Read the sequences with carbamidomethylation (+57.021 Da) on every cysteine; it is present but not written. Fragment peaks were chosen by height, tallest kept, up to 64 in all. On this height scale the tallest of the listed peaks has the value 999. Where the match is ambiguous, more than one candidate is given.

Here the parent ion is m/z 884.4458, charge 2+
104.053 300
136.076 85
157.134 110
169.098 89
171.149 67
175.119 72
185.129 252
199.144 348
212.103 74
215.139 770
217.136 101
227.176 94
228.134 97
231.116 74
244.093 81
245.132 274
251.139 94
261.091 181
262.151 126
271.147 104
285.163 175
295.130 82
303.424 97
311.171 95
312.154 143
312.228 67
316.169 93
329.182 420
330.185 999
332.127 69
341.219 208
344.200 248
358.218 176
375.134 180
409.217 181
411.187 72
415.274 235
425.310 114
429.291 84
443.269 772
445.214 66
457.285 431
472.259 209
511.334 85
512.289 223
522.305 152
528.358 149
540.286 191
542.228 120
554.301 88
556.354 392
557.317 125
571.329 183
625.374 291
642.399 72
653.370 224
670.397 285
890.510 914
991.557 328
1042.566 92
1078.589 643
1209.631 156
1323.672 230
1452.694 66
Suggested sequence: LAMENMSTPTGLIFSR
Confidence: very high
Observed mass: 1766.877 Da; Order not fixed by the main ion series: L1-A2, P9-L12
Assignments:
104.053 300 imm M
136.076 85 none
157.134 110 a2
169.098 89 none
171.149 67 none
175.119 72 y1
185.129 252 b2
199.144 348 none
212.103 74 none
215.139 770 none
217.136 101 none
227.176 94 none
228.134 97 none
231.116 74 none
244.093 81 none
245.132 274 none
251.139 94 none
261.091 181 none
262.151 126 y2
271.147 104 none
285.163 175 none
295.130 82 none
303.424 97 none
311.171 95 none
312.154 143 none
312.228 67 none
316.169 93 b3
329.182 420 none
330.185 999 none
332.127 69 internal-AME
341.219 208 none
344.200 248 none
358.218 176 none
375.134 180 internal-MEN
409.217 181 y3
411.187 72 none
415.274 235 none
425.310 114 none
429.291 84 none
443.269 772 none
445.214 66 b4
457.285 431 none
472.259 209 none
511.334 85 none
512.289 223 none
522.305 152 y4
528.358 149 none
540.286 191 none
542.228 120 b5-NH3
554.301 88 none
556.354 392 none
557.317 125 none
571.329 183 none
625.374 291 none
642.399 72 none
653.370 224 none
670.397 285 none
890.510 914 y8
991.557 328 y9
1042.566 92 none
1078.589 643 y10
1209.631 156 y11
1323.672 230 y12
1452.694 66 none

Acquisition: The proteins were cleaved with trypsin. Fragmentation method: HCD.